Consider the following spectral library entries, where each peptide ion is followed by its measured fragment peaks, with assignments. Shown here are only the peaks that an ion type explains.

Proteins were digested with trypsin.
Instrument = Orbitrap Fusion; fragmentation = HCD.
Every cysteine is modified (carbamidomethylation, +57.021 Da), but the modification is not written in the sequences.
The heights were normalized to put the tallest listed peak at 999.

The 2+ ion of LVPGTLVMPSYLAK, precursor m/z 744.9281
(129.102 247) [y1-H2O]|(136.076 432) [immonium Y]|
(147.113 342) [y1]|(185.165 435) [a2]|
(201.123 156) [y2-NH3]|(213.160 241) [b2]|
(218.150 175) [y2]|(238.119 235) [int(PGT-H2O)]|
(256.129 811) [int(PGT)]|(331.234 150) [y3]|
(369.213 617) [int(PGTL)]|(440.287 151) [a5]|
(450.270 206) [b5-H2O]|(468.283 395) [b5]|
(599.323 267) [int(PGTLVM)]|(629.849 180) [y12-H2O++]|
(638.852 403) [y12++]|(678.382 999) [y6]|
(809.422 990) [y7]|(908.489 745) [y8]|
(1021.571 268) [y9]|(1179.642 314) [y11]|
(1276.693 253) [y12]|(1277.697 323) [y12 M+1]
Certainty: 99%

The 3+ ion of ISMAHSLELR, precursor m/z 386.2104
(110.071 872) [immonium H]|(173.129 301) [a2]|
(175.119 834) [y1]|(201.124 452) [b2]|
(288.204 946) [y2]|(368.710 261) [y6-H2O++]|
(377.715 259) [y6++]|(404.228 175) [y7-H2O++]|
(417.246 291) [y3]|(522.271 198) [y9++]|
(530.331 317) [y4]|(599.355 210) [y5-H2O]|
(617.364 999) [y5]|(754.422 248) [y6]|
(825.461 402) [y7]
Certainty: 99%

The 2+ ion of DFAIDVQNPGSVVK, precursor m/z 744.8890
(129.102 215) [y1-H2O]|(130.086 127) [y1-NH3]|
(147.113 207) [y1]|(235.107 999) [a2]|
(246.181 103) [y2]|(263.103 966) [b2]|
(300.155 194) [int(AID)]|(334.140 879) [b3]|
(440.250 87) [int(PGSVV)]|(447.224 79) [b4]|
(586.356 627) [y6]|(700.398 273) [y7]|
(811.431 139) [y8-NH3]|(828.456 209) [y8]|
(927.525 202) [y9]|(1042.551 648) [y10]|
(1155.633 171) [y11]
Certainty: 99%